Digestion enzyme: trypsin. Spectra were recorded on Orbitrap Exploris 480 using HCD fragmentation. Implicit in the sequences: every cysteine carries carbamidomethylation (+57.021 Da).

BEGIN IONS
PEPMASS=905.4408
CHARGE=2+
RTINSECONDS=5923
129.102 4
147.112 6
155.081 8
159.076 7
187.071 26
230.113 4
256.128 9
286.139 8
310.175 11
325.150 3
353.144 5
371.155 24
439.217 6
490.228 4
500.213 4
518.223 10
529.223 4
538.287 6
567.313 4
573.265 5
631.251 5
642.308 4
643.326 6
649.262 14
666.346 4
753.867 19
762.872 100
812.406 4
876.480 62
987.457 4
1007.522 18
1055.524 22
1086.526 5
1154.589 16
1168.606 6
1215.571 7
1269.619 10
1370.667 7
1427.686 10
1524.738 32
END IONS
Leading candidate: DAVPGTDFMPLQVEYK (0.99)
Elemental formula: C82H124N18O26S; Theoretical neutral mass: 1808.8655 Da; Precursor mass error: +0.9 ppm; Share of listed intensity explained: 83%; Backbone bonds with an ion: 13 of 15; Neutral mass: 1808.867 Da; Stretches of unproven order: D1-A2, P10-L11
Marked peaks:
- 129.102: y1-H2O
- 147.112: y1
- 155.081: internal-PG
- 159.076: a2
- 187.071: b2
- 256.128: internal-PGT
- 286.139: b3
- 310.175: y2
- 371.155: internal-PGTD
- 439.217: y3
- 518.223: internal-PGTDF
- 538.287: y4
- 567.313: internal-PLQVE
- 649.262: internal-PGTDFM
- 666.346: y5
- 753.867: y13-H2O^2+
- 762.872: y13^2+
- 812.406: y14^2+
- 876.480: y7
- 1007.522: y8
- 1154.589: y9
- 1269.619: y10
- 1370.667: y11
- 1427.686: y12
- 1524.738: y13